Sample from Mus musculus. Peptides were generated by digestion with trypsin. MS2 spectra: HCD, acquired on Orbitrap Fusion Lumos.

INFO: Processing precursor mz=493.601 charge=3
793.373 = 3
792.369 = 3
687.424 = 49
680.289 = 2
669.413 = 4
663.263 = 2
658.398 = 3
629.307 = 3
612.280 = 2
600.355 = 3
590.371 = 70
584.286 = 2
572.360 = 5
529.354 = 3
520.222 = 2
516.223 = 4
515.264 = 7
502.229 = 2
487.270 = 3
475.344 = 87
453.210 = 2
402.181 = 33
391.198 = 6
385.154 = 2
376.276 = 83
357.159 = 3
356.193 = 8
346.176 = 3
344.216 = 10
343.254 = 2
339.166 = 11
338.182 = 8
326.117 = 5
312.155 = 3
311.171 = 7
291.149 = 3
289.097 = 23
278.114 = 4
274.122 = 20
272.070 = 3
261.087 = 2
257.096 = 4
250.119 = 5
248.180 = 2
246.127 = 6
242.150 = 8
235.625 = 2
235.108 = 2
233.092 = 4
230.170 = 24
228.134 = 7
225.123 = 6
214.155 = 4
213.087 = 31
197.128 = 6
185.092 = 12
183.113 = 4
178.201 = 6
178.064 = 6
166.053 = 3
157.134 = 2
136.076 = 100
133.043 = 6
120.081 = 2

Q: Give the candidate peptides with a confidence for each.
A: LC[+57.0215]QLNYPDVK[+229.1629] (prob. 99%)

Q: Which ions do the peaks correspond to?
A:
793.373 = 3 [unknown]
792.369 = 3 [b6]
687.424 = 49 [y4]
680.289 = 2 [unknown]
669.413 = 4 [y4-H2O]
663.263 = 2 [unknown]
658.398 = 3 [unknown]
629.307 = 3 [b5]
612.280 = 2 [b5-NH3]
600.355 = 3 [unknown]
590.371 = 70 [y3]
584.286 = 2 [unknown]
572.360 = 5 [y3-H2O]
529.354 = 3 [unknown]
520.222 = 2 [unknown]
516.223 = 4 [internal C[+57.0215]QLN]
515.264 = 7 [b4]
502.229 = 2 [unknown]
487.270 = 3 [a4]
475.344 = 87 [y2]
453.210 = 2 [unknown]
402.181 = 33 [b3]
391.198 = 6 [internal LNY]
385.154 = 2 [b3-NH3]
376.276 = 83 [y1]
357.159 = 3 [unknown]
356.193 = 8 [internal QLN]
346.176 = 3 [unknown]
344.216 = 10 [y4++]
343.254 = 2 [unknown]
339.166 = 11 [unknown]
338.182 = 8 [unknown]
326.117 = 5 [unknown]
312.155 = 3 [internal PDV]
311.171 = 7 [unknown]
291.149 = 3 [unknown]
289.097 = 23 [internal C[+57.0215]Q]
278.114 = 4 [internal NY]
274.122 = 20 [b2]
272.070 = 3 [unknown]
261.087 = 2 [unknown]
257.096 = 4 [unknown]
250.119 = 5 [internal NY-CO]
248.180 = 2 [unknown]
246.127 = 6 [a2]
242.150 = 8 [internal QL]
235.625 = 2 [unknown]
235.108 = 2 [unknown]
233.092 = 4 [unknown]
230.170 = 24 [tag ion]
228.134 = 7 [internal LN]
225.123 = 6 [unknown]
214.155 = 4 [internal QL-CO]
213.087 = 31 [internal PD]
197.128 = 6 [unknown]
185.092 = 12 [internal PD-CO]
183.113 = 4 [unknown]
178.201 = 6 [unknown]
178.064 = 6 [unknown]
166.053 = 3 [unknown]
157.134 = 2 [unknown]
136.076 = 100 [immonium Y]
133.043 = 6 [immonium C(cam)]
120.081 = 2 [unknown]

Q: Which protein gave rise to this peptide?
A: NAD-capped RNA hydrolase NUDT12 (Nudt12, Q9DCN1), residues 176 to 185.

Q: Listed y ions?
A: y1, y2, y3 and y4.

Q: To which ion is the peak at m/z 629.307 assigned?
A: The peak at m/z 629.307 comes from b5, that is, the first 5 residues (LCQLN), charge 1+.